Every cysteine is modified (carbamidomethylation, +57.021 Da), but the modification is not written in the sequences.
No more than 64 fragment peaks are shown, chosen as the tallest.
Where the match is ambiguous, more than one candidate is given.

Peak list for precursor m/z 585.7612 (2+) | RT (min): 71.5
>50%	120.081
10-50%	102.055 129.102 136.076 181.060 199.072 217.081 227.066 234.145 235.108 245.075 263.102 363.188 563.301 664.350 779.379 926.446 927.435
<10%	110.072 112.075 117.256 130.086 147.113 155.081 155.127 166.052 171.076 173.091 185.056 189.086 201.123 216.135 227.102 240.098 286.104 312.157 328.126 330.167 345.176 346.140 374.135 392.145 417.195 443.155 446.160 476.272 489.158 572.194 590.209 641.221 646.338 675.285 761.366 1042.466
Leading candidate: EDFDTSIESK - 0.99
Calculated monoisotopic mass: 1169.5088 Da
Error: -0.8 ppm
Cleavages seen: 8 of 9
Order taken from the database: E1-D2
Peak annotations: 102.055 is a1 | 120.081 is F immonium | 129.102 is y1-H2O | 130.086 is y1-NH3 | 147.113 is y1 | 171.076 is int. TS-H2O | 189.086 is int. TS | 201.123 is int. SI | 216.135 is y2-H2O | 217.081 is a2 | 227.066 is b2-H2O | 234.145 is y2 | 235.108 is int. DF-CO | 245.075 is b2 | 263.102 is int. DF | 312.157 is int. SIE-H2O | 330.167 is int. SIE | 345.176 is y3-H2O | 363.188 is y3 | 374.135 is b3-H2O | 392.145 is b3 | 417.195 is int. DTSI | 476.272 is y4 | 489.158 is b4-H2O | 563.301 is y5 | 590.209 is b5-H2O | 646.338 is y6-H2O | 664.350 is y6 | 761.366 is y7-H2O | 779.379 is y7 | 926.446 is y8

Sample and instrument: organism=Homo sapiens. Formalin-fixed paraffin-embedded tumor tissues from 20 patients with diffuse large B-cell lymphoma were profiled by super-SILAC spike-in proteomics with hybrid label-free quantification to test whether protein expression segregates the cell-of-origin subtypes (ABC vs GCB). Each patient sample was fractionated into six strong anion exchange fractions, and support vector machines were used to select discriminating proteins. Digestion: trypsin. Fragmented by HCD.